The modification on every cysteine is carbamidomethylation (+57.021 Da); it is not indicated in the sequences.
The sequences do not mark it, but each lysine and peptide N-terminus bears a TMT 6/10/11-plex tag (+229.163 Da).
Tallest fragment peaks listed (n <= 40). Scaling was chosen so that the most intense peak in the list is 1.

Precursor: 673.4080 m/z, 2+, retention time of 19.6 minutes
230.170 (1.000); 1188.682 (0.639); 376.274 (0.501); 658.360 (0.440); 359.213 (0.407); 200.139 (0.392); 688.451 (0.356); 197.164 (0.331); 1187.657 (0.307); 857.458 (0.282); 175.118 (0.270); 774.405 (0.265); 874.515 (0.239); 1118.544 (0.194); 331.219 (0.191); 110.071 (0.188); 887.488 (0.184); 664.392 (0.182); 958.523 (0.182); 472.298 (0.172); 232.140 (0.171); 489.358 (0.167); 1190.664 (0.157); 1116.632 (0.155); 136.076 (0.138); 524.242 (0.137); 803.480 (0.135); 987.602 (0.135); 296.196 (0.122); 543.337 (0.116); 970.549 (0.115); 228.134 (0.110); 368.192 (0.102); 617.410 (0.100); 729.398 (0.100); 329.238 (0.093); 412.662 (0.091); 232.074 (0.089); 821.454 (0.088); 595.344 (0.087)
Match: ELADAQLK
Confidence: 99%
Modified residues: only the fixed ones | Molecular formula: C54[13C]8H106N12[15N]2O18 | Calculated mass: 1344.8019 Da | Precursor error: -0.3 ppm | Share of listed intensity explained: 51% | Precursor neutral mass: 1344.801 Da
Fragment ions:
m/z 376.27: y(1)+
m/z 489.36: y(2)+
m/z 617.41: y(3)+
m/z 688.45: y(4)+
m/z 803.48: y(5)+
m/z 874.52: y(6)+
m/z 987.60: y(7)+
m/z 359.21: b(1)+
m/z 472.30: b(2)+
m/z 543.34: b(3)+
m/z 658.36: b(4)+
m/z 729.40: b(5)+
m/z 857.46: b(6)+
m/z 970.55: b(7)+
m/z 331.22: a(1)+
m/z 664.39: precursor-H2O++
m/z 230.17: tag ion

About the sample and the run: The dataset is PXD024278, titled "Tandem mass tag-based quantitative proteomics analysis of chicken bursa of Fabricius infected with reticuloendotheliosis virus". Derived from Gallus gallus. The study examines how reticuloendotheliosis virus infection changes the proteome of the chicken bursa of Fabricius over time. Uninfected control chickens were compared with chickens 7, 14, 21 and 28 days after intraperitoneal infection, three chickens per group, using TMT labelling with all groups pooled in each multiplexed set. Sample conditions: strain: specific-pathogen-free chicken; material: bursa of Fabricius; fraction: 8. The proteins were cleaved with trypsin. Fragmentation by HCD; spectra measured on Q Exactive Plus.